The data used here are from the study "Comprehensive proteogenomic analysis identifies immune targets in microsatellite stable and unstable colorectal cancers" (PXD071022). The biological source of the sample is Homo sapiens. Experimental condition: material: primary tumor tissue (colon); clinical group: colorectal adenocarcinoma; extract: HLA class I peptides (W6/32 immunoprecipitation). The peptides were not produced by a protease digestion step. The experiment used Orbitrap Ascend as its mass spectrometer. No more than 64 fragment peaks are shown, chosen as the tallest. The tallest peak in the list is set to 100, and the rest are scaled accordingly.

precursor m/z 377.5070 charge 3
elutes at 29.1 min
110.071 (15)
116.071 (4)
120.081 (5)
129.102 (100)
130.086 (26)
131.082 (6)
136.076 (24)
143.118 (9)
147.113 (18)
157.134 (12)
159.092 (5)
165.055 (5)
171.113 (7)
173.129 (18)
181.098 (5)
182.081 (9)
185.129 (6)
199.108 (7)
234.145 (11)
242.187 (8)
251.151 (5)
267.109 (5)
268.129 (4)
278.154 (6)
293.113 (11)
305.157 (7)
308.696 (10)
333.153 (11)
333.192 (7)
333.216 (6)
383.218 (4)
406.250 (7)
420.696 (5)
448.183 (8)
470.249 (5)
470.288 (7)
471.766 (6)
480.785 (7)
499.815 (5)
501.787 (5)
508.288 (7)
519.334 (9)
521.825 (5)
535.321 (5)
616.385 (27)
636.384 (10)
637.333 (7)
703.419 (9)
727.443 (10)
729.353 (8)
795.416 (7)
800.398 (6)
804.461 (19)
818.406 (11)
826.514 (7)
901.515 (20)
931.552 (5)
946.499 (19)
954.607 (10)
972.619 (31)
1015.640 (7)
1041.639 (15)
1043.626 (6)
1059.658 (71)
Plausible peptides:
1. ASDQMQHWK (prob. 0.90)
Mods: none
Theoretical neutral mass: 1129.4975 Da
Mass error: +1.5 ppm
Intensity explained: 26%
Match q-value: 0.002
Species: Homo sapiens
Fragment ions: immonium H 110.071, y1-18 129.102, y1-17 130.086, a2 131.082, y1 147.113, immonium W 159.092, y2 333.192, y6-17^2 420.696, y3 470.249, y5 729.353
Probable co-eluting peptide: KTPTSPLKMK, charge 3, m/z 377.56; its peaks: y2 278.154, y3 406.250, y4 519.334, y5 616.385, y6 703.419, y7 804.461, y8 901.515